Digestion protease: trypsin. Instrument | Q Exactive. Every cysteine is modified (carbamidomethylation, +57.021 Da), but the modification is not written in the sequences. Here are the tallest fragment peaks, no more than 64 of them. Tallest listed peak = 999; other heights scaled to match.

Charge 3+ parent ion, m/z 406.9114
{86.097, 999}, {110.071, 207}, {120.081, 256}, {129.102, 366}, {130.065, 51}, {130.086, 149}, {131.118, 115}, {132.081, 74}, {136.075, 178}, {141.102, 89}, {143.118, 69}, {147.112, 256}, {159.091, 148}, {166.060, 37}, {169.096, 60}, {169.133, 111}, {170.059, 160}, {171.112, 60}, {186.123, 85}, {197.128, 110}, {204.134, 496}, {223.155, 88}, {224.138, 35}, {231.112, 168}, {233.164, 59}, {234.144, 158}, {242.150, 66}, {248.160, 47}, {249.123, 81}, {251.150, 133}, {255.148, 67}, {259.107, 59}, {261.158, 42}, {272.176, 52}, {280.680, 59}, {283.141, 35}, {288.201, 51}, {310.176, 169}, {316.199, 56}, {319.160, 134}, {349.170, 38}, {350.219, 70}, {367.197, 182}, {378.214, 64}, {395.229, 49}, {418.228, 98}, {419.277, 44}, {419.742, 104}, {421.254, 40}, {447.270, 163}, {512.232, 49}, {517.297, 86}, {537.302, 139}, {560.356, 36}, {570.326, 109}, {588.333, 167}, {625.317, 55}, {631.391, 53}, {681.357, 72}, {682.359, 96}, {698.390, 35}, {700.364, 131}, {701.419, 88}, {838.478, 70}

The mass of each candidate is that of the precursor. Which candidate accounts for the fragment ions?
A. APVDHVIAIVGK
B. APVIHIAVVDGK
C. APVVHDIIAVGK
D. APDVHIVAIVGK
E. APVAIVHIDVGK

B, peptide APVIHIAVVDGK.

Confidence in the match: 0.99
Peak annotations:
ion	m/z
immonium L/I	86.10
y2	204.13
y1-H2O	129.10
y1	147.11
immonium H	110.07
y6	588.33
int. PVIH	447.27
y1-NH3	130.09
y3	319.16
int. IH	251.15
int. PV-CO	169.13
int. PV	197.13
y6-H2O	570.33
y8^2	419.74
y4	418.23
a2	141.10
int. IH-CO	223.16
y7	701.42
y5	517.30
y2-H2O	186.12
y8	838.48
int. VIH	350.22
int. AV-CO	143.12
int. AV	171.11
b2	169.10
b6^2	316.20
b6	631.39
int. HIAV	421.25
int. PVIHI	560.36